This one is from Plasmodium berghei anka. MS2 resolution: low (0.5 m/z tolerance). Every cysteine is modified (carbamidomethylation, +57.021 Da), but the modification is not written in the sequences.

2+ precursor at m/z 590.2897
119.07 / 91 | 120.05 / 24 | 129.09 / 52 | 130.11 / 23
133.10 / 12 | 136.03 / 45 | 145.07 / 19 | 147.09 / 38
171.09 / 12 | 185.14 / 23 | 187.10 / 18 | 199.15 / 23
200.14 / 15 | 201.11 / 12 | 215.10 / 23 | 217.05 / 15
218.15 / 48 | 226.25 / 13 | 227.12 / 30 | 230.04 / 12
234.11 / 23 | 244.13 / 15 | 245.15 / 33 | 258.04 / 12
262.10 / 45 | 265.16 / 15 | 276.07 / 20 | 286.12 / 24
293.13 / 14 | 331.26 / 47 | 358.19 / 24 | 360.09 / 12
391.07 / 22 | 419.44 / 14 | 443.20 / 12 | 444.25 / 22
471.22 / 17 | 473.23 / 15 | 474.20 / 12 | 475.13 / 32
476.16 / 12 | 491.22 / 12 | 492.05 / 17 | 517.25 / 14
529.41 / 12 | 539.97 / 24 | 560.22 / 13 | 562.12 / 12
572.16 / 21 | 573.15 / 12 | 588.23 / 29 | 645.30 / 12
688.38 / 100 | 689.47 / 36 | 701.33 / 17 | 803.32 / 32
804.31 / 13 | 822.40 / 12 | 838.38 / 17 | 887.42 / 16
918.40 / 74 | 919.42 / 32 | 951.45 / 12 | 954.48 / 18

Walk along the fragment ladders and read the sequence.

A neutral mass of 1178.565 Da follows from the precursor at m/z 590.2897 with charge 2+.

y ladder (C-terminus first), start = water + proton (19.018):
y1 147.09: +128.07 = K/Q
y2 218.15: +71.06 = A
y3 331.26: +113.11 = L/I
y4 444.25: +112.99 = L/I
y6 688.38: +244.13 = a gap consistent with D + E, or F + P, or L/I + M, or M(+15.99) + P
y7 803.32: +114.94 = D
y8 918.40: +115.08 = D
What remains between the final y ion and the whole peptide (MH+)? 261.17 = a gap consistent with C(+57.02) + T, or F + N, or M(+15.99) + N

The b series is read from the N-terminus and starts from a proton (1.007):
b2 262.10: +261.09 = a gap consistent with C(+57.02) + T, or F + N, or M(+15.99) + N
b4 492.05: +229.95 = a gap consistent with D + D, or E + T, or M + V

What the steps support is {261.09}DD{244.13}LLA(K/Q); they leave the rest open. I and L are not distinguished.

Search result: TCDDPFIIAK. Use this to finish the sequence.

Gap 261.09 -> TC[Carbamidomethyl] (261.078)
Gap 244.13 -> PF (244.121)
The whole peptide comes to 1178.564 Da, against 1178.565 measured.

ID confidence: 0.99
Peak annotations: y6 688.38 | y8 918.40 | y1-H2O 129.09 | y2 218.15 | y3 331.26 | b2 262.10 | y1 147.09 | y6 isotope 689.47 | y7 803.32 | y8 isotope 919.42 | F immonium 120.05 | y9++ 539.97 | a2 234.11 | y4 444.25 | b4 492.05 | b2-H2O 244.13 | y7 isotope 804.31